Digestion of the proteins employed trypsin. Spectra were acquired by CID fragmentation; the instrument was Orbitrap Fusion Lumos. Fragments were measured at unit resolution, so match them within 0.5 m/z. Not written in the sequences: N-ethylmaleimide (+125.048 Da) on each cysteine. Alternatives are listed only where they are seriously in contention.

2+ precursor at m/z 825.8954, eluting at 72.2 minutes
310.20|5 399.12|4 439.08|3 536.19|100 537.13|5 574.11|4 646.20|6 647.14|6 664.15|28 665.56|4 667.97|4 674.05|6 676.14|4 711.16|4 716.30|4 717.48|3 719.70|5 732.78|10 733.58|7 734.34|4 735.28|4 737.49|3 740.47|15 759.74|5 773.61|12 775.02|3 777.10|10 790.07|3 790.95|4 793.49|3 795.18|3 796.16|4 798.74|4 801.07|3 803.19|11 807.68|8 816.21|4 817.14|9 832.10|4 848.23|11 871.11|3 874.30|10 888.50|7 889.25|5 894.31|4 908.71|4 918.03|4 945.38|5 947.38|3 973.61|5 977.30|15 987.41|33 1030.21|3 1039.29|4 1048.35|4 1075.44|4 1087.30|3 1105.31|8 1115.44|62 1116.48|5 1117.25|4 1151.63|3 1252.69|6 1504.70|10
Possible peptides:
#1 AVCFQEALQPEYK (high, 99%)
Elemental formula: C75H111N17O23S | Matched intensity: 61% | Backbone bonds with an ion: 11 of 12 | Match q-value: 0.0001 | Residues the ladder does not order: A1-V2
Annotated peaks:
310.20|5 [y(2)] 399.12|4 [b(3)] 439.08|3 [y(3)] 536.19|100 [y(4)] 537.13|5 [y(4) 13C] 574.11|4 [?] 646.20|6 [?] 647.14|6 [?] 664.15|28 [y(5)] 665.56|4 [?] 667.97|4 [?] 674.05|6 [b(5)] 676.14|4 [?] 711.16|4 [?] 716.30|4 [?] 717.48|3 [?] 719.70|5 [?] 732.78|10 [?] 733.58|7 [?] 734.34|4 [?] 735.28|4 [?] 737.49|3 [?] 740.47|15 [y(11) 2+] 759.74|5 [?] 773.61|12 [?] 775.02|3 [?] 777.10|10 [y(6)] 790.07|3 [?] 790.95|4 [?] 793.49|3 [?] 795.18|3 [?] 796.16|4 [?] 798.74|4 [?] 801.07|3 [?] 803.19|11 [b(6)] 807.68|8 [?] 816.21|4 [?] 817.14|9 [?] 832.10|4 [?] 848.23|11 [y(7)] 871.11|3 [?] 874.30|10 [b(7)] 888.50|7 [?] 889.25|5 [?] 894.31|4 [?] 908.71|4 [?] 918.03|4 [?] 945.38|5 [?] 947.38|3 [?] 973.61|5 [?] 977.30|15 [y(8)] 987.41|33 [b(8)] 1030.21|3 [?] 1039.29|4 [?] 1048.35|4 [?] 1075.44|4 [?] 1087.30|3 [?] 1105.31|8 [y(9)] 1115.44|62 [b(9)] 1116.48|5 [b(9) 13C] 1117.25|4 [?] 1151.63|3 [?] 1252.69|6 [?] 1504.70|10 [b(12)]